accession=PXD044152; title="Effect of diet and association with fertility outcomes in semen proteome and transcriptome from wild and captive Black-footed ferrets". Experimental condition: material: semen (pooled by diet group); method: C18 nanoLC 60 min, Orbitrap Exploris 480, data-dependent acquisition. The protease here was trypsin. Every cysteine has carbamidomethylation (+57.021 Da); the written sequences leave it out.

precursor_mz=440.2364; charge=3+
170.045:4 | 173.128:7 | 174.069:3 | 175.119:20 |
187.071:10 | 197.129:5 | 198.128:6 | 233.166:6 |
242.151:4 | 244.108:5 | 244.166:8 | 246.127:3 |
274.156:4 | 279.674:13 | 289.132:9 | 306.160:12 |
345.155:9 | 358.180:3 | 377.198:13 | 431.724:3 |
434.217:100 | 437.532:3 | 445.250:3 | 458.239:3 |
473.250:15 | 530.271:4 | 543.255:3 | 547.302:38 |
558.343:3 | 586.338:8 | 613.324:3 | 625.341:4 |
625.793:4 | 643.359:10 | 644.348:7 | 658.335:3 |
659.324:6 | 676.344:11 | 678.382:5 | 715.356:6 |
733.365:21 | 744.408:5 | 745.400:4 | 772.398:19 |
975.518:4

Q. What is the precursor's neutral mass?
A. A neutral mass of 1317.687 Da follows from (m/z − 1.00728) × 3.

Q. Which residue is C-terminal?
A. The residue is arginine (R).

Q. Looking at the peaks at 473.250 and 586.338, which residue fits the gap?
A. That is a gap of 113.088, so it matches leucine or isoleucine (L/I) (residue mass 113.084).

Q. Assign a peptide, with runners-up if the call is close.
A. KTGWIGELGAMR
Estimated confidence: 0.99

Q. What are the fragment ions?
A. {"175.119": "y1", "187.071": "int. GE", "242.151": "int. LGA", "244.108": "int. GW", "274.156": "y5++", "289.132": "y2-NH3", "306.160": "y2", "345.155": "int. TGW", "358.180": "y7-H2O++", "377.198": "y3", "434.217": "y4", "458.239": "int. TGWI", "473.250": "b4", "530.271": "y5-NH3", "547.302": "y5", "558.343": "a5", "586.338": "b5", "625.341": "b6-H2O", "643.359": "b6", "658.335": "y6-H2O", "659.324": "y6-NH3", "676.344": "y6", "715.356": "y7-H2O", "733.365": "y7", "744.408": "a7", "772.398": "b7"}

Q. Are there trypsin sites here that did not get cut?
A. Cleavage did not occur after K1; the total is 1.